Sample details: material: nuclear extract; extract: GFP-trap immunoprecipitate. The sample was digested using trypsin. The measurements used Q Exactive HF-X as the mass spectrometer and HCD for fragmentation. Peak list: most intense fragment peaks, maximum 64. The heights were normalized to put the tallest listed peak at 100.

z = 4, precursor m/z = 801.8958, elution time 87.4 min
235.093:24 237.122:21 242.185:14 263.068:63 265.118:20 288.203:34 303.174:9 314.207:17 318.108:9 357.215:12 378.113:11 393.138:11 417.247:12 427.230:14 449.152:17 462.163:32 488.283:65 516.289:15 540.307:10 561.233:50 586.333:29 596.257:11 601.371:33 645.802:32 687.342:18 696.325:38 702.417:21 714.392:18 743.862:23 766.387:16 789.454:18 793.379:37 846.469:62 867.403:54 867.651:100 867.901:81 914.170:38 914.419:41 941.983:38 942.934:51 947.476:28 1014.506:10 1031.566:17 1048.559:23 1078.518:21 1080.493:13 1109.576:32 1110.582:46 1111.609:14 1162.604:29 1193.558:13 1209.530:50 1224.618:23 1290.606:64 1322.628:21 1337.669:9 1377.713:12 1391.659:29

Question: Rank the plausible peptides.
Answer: MMDAIKGTMTEIYNDLSKNTTGSTIAEIR
ID confidence: 0.99

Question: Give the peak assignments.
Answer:
235.09,a2
288.20,y2
378.11,b3
393.14,int. YND
417.25,y3
449.15,b4
488.28,y4
596.26,b11-H2O^2
601.37,y5
702.42,y6
789.45,y7
846.47,y8
914.42,b16^2
941.98,y17^2
1048.56,y10
1080.49,b10
1162.60,y11
1209.53,b11
1322.63,b12
1377.71,y13

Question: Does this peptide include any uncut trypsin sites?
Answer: No cut occurred after K6 and K18, so the count is 2.

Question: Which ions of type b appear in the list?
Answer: b3, b4, b10, b11, b12 and b16.

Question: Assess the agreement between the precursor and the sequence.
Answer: Against the calculated m/z of 801.8951, the error is +0.9 ppm.